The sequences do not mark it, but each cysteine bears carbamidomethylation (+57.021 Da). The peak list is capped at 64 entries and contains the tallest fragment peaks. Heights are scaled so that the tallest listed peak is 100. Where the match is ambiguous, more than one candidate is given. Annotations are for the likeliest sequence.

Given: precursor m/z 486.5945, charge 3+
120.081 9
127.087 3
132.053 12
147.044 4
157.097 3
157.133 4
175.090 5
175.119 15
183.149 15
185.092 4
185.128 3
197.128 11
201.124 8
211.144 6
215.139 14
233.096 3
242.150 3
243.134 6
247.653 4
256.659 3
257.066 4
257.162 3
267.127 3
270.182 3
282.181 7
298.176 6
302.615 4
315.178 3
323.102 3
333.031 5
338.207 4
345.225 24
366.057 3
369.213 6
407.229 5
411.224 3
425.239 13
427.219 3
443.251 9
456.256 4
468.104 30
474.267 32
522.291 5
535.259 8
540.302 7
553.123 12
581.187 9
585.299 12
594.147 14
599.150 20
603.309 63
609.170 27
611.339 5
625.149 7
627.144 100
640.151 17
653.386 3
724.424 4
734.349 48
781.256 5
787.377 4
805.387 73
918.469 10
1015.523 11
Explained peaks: 805.387 y7 | 603.309 y5 | 734.349 y6 | 474.267 y4 | 345.225 y3 | 175.119 y1 | 183.149 PI-CO internal | 215.139 a2 | 425.239 b4-H2O | 585.299 y5-H2O | 1015.523 y9 | 918.469 y8 | 443.251 b4 | 201.124 IS internal | 540.302 b5 | 282.181 PIA internal | 298.176 ISP internal | 243.134 b2 | 369.213 SPIA internal | 211.144 PI internal | 522.291 b5-H2O | 338.207 b3-H2O | 456.256 y4-H2O | 787.377 y7-H2O | 724.424 b7 | 157.133 IA-CO internal | 185.092 SP internal | 653.386 b6 | 185.128 IA internal | 157.097 SP-CO internal
Assignment: EIISPIAMEEGLR
Confidence in the match: very high
PTMs: none; Precursor error: +1.4 ppm; Backbone bonds with an ion: 9 of 12; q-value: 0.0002; Neutral mass: 1456.762 Da; Termini: one end was not made by the enzyme; Order not fixed by the main ion series: E1-I2, I3-S4, G11-L12

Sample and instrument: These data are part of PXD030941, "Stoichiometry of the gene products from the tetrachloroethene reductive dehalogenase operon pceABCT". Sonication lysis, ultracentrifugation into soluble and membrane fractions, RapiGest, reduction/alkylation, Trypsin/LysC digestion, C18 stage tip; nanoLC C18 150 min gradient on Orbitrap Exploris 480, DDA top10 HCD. The protease here was trypsin. Analysis was carried out on Orbitrap Exploris 480.